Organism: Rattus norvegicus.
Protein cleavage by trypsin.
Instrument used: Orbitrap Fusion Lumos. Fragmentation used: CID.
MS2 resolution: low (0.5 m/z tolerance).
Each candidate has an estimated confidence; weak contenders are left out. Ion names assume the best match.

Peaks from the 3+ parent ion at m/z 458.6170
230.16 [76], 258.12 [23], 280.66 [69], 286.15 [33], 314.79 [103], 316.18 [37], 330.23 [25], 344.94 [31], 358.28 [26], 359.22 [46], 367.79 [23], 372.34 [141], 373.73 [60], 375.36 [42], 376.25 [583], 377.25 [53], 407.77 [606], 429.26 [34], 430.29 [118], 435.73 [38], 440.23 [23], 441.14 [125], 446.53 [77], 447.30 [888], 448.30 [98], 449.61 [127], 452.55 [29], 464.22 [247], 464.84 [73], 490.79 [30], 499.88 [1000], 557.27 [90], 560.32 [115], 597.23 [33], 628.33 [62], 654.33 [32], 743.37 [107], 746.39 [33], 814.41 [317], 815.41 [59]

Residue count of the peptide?
9 residues long.

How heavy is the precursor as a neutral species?
A neutral mass of 1372.829 Da follows from (m/z − 1.00728) × 3.

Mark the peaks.
- y3²⁺, 280.66
- b4²⁺, 314.79
- y4²⁺, 316.18
- y1-H2O, 358.28
- y1-NH3, 359.22
- b5²⁺, 372.34
- y5²⁺, 373.73
- y1, 376.25
- y1 M+1, 377.25
- b6²⁺, 407.77
- y2-H2O, 429.26
- y6²⁺ or y2-NH3, 430.29
- y2, 447.30
- y2 M+1, 448.30
- b7²⁺, 464.22
- b8-H2O²⁺, 490.79
- b8²⁺, 499.88
- y3, 560.32
- b4, 628.33
- b5, 743.37
- y5, 746.39
- b6, 814.41
- b6 M+1, 815.41

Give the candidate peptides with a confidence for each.
1. (tmt)-DGILDAIAK(tmt), 99%